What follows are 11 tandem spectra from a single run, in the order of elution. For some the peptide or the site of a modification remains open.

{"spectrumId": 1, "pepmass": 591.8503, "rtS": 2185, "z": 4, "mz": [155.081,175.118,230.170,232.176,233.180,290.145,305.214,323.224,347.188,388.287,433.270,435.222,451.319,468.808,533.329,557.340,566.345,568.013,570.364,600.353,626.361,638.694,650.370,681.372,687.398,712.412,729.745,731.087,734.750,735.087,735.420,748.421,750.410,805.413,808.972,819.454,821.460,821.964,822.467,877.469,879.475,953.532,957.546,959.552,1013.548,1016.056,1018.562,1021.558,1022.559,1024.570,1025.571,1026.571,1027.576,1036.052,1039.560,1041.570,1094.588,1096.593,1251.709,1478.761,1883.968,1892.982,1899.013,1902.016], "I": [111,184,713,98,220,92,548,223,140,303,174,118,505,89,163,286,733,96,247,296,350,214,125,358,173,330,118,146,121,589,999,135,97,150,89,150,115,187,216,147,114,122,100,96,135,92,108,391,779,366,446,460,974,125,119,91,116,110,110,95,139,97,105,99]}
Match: [+304.2071]-QK[+304.2071]AEADK[+304.2071]N[+0.9840]DK[+304.2071] (0.99)
Molecular formula: C78[13C]28H178N18[15N]8O32; Matched intensity: 27%; Bond coverage: 8 of 9
Peak assignments: 566.345 = y(2); 305.214 = cleaved tag; 451.319 = y(1); 681.372 = y(3); 626.361 = b(6)++; 600.353 = b(8)+++; 557.340 = y(4)++; 638.694 = b(9)+++; 433.270 = b(1); 533.329 = b(4)++; 650.370 = y(6)++; 1251.709 = b(6); 957.546 = b(9)++; 750.410 = y(8)++; 468.808 = b(3)++

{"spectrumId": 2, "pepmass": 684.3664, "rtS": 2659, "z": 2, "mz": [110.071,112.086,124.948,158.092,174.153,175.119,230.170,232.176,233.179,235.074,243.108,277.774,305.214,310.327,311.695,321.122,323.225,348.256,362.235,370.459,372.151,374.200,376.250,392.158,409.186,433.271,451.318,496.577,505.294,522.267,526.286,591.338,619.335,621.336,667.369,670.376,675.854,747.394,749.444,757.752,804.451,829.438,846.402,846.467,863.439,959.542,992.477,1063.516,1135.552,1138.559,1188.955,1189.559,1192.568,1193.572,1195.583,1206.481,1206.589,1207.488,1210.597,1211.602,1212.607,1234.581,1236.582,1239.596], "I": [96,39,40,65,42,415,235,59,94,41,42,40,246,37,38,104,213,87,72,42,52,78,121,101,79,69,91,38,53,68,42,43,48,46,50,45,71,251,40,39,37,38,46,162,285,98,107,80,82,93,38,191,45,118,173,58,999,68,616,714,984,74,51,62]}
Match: [+304.2071]-AENQVLAM[+31.9898]R (0.90)
Molecular formula: C50[13C]7H99N15[15N]2O19S; Matched intensity: 30%; Bond coverage: 7 of 8
Peak assignments: 175.119 = y(1); 863.439 = y(7); 747.394 = b(4); 305.214 = cleaved tag; 846.467 = b(5); 376.250 = b(1); 992.477 = y(8); 321.122 = y(2)-NH3; 392.158 = y(3)-NH3; 959.542 = b(6); 348.256 = a(1); 409.186 = y(3); 675.854 = prec-NH3++; 522.267 = y(4); 158.092 = y(1)-NH3; 505.294 = b(2); 372.151 = internal ENQ; 619.335 = b(3); 621.336 = y(5); 846.402 = y(7)-NH3; 591.338 = a(3); 112.086 = Imm-R-NH3; 829.438 = b(5)-NH3

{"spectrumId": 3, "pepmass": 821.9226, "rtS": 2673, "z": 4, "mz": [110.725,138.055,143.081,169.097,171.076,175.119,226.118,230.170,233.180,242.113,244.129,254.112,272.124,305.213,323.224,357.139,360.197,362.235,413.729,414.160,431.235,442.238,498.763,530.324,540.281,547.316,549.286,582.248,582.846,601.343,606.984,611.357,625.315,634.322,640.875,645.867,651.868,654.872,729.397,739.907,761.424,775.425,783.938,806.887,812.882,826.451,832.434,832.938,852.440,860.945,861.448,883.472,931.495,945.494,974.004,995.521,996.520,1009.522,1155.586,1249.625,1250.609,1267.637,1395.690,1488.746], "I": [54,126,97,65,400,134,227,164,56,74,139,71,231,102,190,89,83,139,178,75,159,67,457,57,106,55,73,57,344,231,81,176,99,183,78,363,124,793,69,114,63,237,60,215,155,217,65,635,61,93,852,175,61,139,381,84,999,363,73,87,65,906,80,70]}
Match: [+304.2071]-FNNWGGSLSLGHPFGATGC[+57.0215]RLVM[+15.9949]AAANR selected as M+3 (0.40)
Peak assignments: 1267.637 = b(9); 861.448 = y(8); 974.004 = b(16)++; 431.235 = y(4); 175.119 = y(1); 305.213 = cleaved tag; 1249.625 = b(9)-H2O; 360.197 = y(3); 1250.609 = b(9)-NH3

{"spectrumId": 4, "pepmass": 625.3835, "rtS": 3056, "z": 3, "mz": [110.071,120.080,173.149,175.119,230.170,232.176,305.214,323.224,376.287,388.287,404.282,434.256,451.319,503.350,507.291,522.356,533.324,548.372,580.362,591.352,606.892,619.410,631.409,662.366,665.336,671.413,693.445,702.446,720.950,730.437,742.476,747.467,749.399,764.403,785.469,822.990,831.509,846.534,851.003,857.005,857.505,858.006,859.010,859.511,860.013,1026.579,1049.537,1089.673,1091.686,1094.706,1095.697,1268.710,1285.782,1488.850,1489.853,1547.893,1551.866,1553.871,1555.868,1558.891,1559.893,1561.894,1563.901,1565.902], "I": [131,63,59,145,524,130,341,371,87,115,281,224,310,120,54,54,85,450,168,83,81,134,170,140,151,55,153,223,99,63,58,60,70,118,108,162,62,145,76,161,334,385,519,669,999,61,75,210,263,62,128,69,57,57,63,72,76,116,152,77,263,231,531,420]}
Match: [+304.2071]-EVQ[+0.9840]SK[+304.2071]IEK[+304.2071] (0.90)
Molecular formula: C65[13C]21H147N13[15N]6O25; Matched intensity: 15%; Bond coverage: 7 of 7
Peak assignments: 305.214 = cleaved tag; 451.319 = y(1); 434.256 = b(1); 580.362 = y(2); 693.445 = y(3); 662.366 = b(3); 720.950 = y(7)++; 533.324 = b(2); 591.352 = b(5)++; 606.892 = y(5)++; 749.399 = b(4); 671.413 = y(6)++

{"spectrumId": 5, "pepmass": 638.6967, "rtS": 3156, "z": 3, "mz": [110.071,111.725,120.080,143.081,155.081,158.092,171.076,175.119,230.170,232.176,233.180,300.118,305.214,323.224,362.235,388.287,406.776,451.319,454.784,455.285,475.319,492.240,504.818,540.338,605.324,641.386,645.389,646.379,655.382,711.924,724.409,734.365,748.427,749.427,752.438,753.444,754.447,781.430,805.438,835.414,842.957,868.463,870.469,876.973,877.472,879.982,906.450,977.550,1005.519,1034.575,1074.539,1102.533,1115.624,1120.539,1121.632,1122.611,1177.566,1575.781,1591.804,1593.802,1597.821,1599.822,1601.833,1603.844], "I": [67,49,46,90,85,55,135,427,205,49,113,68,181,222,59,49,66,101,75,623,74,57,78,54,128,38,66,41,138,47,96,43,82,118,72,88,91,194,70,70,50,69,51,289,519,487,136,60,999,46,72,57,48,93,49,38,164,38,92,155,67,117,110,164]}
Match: [+304.2071]-K[+304.2071]GN[+0.9840]VATEISTER (0.99)
Molecular formula: C69[13C]14H142N18[15N]4O28; Matched intensity: 40%; Bond coverage: 9 of 11
Peak assignments: 1005.519 = y(9); 455.285 = b(3)++; 175.119 = y(1); 305.214 = cleaved tag; 1177.566 = y(11); 655.382 = b(7)++; 906.450 = y(8); 605.324 = y(5); 1120.539 = y(10); 504.818 = b(4)++; 835.414 = y(7); 492.240 = y(4); 1102.533 = y(10)-H2O; 158.092 = y(1)-NH3; 540.338 = b(5)++; 711.924 = b(8)++; 734.365 = y(6); 646.379 = b(7)-H2O++

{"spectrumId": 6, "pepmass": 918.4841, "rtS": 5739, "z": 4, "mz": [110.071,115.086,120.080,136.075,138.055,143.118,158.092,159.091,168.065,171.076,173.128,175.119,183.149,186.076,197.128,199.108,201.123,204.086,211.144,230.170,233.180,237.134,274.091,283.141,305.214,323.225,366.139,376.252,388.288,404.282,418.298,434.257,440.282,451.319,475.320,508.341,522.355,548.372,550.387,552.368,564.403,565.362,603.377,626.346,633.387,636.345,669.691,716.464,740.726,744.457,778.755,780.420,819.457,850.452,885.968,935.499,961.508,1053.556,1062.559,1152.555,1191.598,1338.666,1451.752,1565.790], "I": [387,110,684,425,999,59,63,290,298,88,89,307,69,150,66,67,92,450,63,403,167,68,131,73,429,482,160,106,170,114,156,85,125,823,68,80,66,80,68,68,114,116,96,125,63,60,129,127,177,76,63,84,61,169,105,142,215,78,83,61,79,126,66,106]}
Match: [+304.2071]-EFVGNWN[+0.9840]K[+304.2071]N[+0.9840]AVHVNLFETPVEAQYVR (0.55); or [+304.2071]-EFVGN[+0.9840]WNK[+304.2071]N[+0.9840]AVHVNLFETPVEAQYVR (0.30); or [+304.2071]-EFVGN[+0.9840]WN[+0.9840]K[+304.2071]NAVHVNLFETPVEAQYVR (0.10)
Peak assignments, taking the likeliest candidate: 120.080 = Imm-F; 305.214 = cleaved tag; 136.075 = Imm-Y; 110.071 = Imm-H; 175.119 = y(1); 159.091 = Imm-W; 961.508 = y(8); 740.726 = b(14)+++; 850.452 = b(9)++; 935.499 = b(11)++; 669.691 = b(12)+++; 1338.666 = y(11); 1565.790 = y(13); 885.968 = b(10)++; 434.257 = b(1); 1062.559 = y(9); 1191.598 = y(10); 1053.556 = b(13)++; 1451.752 = y(12); 158.092 = y(1)-NH3; 1152.555 = b(7); 636.345 = y(5)

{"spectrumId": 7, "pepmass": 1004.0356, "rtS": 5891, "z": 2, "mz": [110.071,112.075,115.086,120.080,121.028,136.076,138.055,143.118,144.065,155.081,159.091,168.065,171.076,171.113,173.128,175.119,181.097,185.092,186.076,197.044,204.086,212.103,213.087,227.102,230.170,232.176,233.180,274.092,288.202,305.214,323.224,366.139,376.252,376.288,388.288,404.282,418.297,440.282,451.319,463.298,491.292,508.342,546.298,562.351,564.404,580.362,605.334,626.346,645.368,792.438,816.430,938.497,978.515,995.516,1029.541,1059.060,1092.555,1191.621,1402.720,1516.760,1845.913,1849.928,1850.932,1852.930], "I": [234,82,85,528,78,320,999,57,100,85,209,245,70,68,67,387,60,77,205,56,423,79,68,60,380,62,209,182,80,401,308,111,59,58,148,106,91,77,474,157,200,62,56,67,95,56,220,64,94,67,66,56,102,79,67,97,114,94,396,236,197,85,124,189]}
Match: [+304.2071]-WNPNVNWFVGGGSIR (0.90)
Molecular formula: C87[13C]7H136N24[15N]2O23; Matched intensity: 34%; Bond coverage: 10 of 14
Peak assignments: 120.080 = Imm-F; 305.214 = cleaved tag; 1402.720 = y(13); 175.119 = y(1); 1516.760 = y(14); 605.334 = b(2); 159.091 = Imm-W; 491.292 = b(1); 463.298 = a(1); 1092.555 = y(10); 978.515 = y(9); 645.368 = y(7); 1191.621 = y(11); 288.202 = y(2); 995.516 = prec-NH3++; 792.438 = y(8); 1029.541 = b(6); 816.430 = b(4); 546.298 = y(6)

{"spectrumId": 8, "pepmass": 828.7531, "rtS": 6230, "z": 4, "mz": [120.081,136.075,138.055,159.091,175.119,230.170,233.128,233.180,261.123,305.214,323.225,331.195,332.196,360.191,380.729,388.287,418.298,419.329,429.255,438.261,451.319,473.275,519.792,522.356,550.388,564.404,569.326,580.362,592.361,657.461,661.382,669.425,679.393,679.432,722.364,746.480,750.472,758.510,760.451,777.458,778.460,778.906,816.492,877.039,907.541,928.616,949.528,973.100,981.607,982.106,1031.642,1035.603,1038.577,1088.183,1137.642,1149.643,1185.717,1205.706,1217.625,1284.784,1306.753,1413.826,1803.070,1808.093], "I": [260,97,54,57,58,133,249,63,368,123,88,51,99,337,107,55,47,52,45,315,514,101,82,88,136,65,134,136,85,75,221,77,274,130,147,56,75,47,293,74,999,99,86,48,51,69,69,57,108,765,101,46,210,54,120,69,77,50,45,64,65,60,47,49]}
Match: no reliable match

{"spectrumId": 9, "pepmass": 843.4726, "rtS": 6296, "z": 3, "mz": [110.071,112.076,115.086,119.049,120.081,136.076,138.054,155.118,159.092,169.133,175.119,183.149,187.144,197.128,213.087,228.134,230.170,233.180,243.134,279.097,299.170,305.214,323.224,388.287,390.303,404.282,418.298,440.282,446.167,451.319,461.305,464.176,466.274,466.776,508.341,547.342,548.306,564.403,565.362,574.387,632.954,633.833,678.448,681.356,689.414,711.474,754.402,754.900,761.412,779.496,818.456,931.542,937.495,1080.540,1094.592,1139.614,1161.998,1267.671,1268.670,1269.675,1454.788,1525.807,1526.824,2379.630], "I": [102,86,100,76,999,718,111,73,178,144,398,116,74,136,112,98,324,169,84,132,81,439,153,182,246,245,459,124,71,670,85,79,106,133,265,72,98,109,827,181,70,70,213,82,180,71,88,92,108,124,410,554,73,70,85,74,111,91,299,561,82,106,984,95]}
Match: [+304.2071]-VGLN[+0.9840]ELYN[+0.9840]GQILETIGGK[+304.2071] (0.98)
Molecular formula: C101[13C]14H188N22[15N]4O36; Matched intensity: 38%; Bond coverage: 11 of 17
Peak assignments: 565.362 = y(3); 136.076 = Imm-Y; 451.319 = y(1); 931.542 = b(6); 305.214 = cleaved tag; 818.456 = b(5); 508.341 = y(2); 404.282 = b(1); 678.448 = y(4); 574.387 = b(3); 689.414 = b(4); 779.496 = y(5); 228.134 = internal IGG; 461.305 = b(2); 299.170 = internal GQI; 464.176 = internal YN[+0.9840]GQ

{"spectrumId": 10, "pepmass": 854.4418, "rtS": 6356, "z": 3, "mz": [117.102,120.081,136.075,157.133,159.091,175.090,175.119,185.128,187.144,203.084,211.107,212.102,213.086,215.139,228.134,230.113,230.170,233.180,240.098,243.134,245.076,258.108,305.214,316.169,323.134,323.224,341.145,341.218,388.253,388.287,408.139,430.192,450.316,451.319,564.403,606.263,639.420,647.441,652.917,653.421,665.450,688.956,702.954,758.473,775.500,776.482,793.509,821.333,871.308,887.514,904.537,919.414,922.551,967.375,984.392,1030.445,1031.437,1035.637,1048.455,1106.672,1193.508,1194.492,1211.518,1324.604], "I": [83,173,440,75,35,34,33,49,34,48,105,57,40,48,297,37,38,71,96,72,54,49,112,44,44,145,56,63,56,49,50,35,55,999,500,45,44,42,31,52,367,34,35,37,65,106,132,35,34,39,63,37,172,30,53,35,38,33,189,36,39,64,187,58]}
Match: VQLSNDFDEYIMAIEQTIK[+304.2071] (0.99)
Molecular formula: C108[13C]7H182N24[15N]2O37S; Matched intensity: 82%; Bond coverage: 13 of 18
Peak assignments: 451.319 = y(1); 564.403 = y(2); 136.075 = Imm-Y; 665.450 = y(3); 228.134 = b(2); 1048.455 = b(9); 1211.518 = b(10); 120.081 = Imm-F; 922.551 = y(5); 793.509 = y(4); 305.214 = cleaved tag; 776.482 = y(4)-NH3; 211.107 = b(2)-NH3; 240.098 = internal EQ-H2O; 157.133 = internal AI-CO; 243.134 = internal IE; 775.500 = y(4)-H2O; 1194.492 = b(10)-NH3; 341.218 = b(3); 904.537 = y(5)-H2O; 1324.604 = b(11); 212.102 = internal QT-H2O; 388.253 = y(4)-H2O++; 245.076 = internal DE; 408.139 = internal DEY; 258.108 = internal EQ; 185.128 = internal AI; 215.139 = internal TI; 203.084 = internal MA; 316.169 = internal IMA; 647.441 = y(3)-H2O; 1193.508 = b(10)-H2O; 1031.437 = b(9)-NH3; 919.414 = b(8); 230.113 = internal QT; 1106.672 = y(7); 1030.445 = b(9)-H2O; 430.192 = internal LSND; 175.090 = internal MA-CO; 187.144 = internal TI-CO; 1035.637 = y(6)

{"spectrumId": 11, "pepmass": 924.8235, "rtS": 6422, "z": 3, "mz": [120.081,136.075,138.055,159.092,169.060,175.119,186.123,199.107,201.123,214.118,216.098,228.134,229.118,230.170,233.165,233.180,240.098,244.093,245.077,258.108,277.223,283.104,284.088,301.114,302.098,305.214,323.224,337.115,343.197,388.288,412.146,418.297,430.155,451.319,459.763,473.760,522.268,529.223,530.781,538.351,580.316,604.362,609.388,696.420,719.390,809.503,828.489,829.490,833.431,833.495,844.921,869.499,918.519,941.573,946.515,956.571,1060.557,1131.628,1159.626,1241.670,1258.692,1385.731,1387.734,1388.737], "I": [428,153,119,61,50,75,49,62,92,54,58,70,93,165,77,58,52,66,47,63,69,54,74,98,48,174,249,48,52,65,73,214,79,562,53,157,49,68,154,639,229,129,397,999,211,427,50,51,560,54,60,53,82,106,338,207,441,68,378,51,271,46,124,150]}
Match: [+304.2071]-LGEDNINVVEGN[+0.9840]EQFISASK[+304.2071] (0.80); or [+304.2071]-LGEDNINVVEGNEQ[+0.9840]FISASK[+304.2071] (0.10); or [+304.2071]-LGEDNINVVEGNEQFISASK[+304.2071] selected as M+1 (0.05)
Peak assignments, taking the likeliest candidate: 696.420 = y(4); 538.351 = y(2); 451.319 = y(1); 833.431 = b(5); 1060.557 = b(7); 120.081 = Imm-F; 809.503 = y(5); 609.388 = y(3); 1159.626 = b(8); 946.515 = b(6); 1258.692 = b(9); 418.297 = b(1); 719.390 = b(4); 956.571 = y(6); 305.214 = cleaved tag; 1388.737 = b(10) 13C; 604.362 = b(3); 1387.734 = b(10); 229.118 = internal VE; 201.123 = internal IS; 918.519 = a(6); 430.155 = internal GN[+0.9840]EQ; 284.088 = internal GED-H2O; 228.134 = internal NI; 1131.628 = a(8); 258.108 = internal EQ; 214.118 = internal NV; 240.098 = internal EQ-H2O; 1241.670 = b(9)-NH3; 186.123 = internal NV-CO; 302.098 = internal GED; 245.077 = internal ED; 1385.731 = y(10)

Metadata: The origin of the sample is Homo sapiens. The enzyme used for digestion was trypsin. Fragment spectra were generated by HCD and measured on Orbitrap Exploris 480.